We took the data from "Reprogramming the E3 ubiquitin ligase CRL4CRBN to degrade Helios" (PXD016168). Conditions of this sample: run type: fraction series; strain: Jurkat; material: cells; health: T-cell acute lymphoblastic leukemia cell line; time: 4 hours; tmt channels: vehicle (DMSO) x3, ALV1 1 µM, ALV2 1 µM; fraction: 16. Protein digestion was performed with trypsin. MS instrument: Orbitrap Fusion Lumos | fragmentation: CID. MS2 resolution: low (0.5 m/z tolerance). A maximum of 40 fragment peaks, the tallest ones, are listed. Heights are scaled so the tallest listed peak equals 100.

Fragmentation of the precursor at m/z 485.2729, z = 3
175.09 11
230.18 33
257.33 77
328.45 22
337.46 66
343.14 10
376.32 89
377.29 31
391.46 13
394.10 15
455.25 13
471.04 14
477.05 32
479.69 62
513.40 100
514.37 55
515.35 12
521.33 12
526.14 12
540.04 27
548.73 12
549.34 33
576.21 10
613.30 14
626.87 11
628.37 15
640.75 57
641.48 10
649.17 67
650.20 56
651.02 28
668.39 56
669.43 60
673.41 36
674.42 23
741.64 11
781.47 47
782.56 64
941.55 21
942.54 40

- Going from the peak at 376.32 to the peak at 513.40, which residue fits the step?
  Measured gap 137.08 versus residue mass 137.06: a match to histidine (H).

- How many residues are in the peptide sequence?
  The peptide is 8 residues long.

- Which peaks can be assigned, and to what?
  376.32 is y(1)+ +K[TMT6plex], 513.40 is y(2)+ +H, 257.33 is y(2)++, 673.41 is y(3)+ +C[Carbamidomethyl], 337.46 is y(3)++, 394.10 is y(4)++ +L, 521.33 is b(3)+ +[TMT6plex]-FGS, 668.39 is b(4)+ +F, 781.47 is b(5)+ +L, 391.46 is b(5)++, 941.55 is b(6)+ +C[Carbamidomethyl], 540.04 is b(7)++ +H, 479.69 is precursor-H2O+++

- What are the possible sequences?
  [TMT6plex]-FGSFLC[Carbamidomethyl]HK[TMT6plex]
Match confidence: high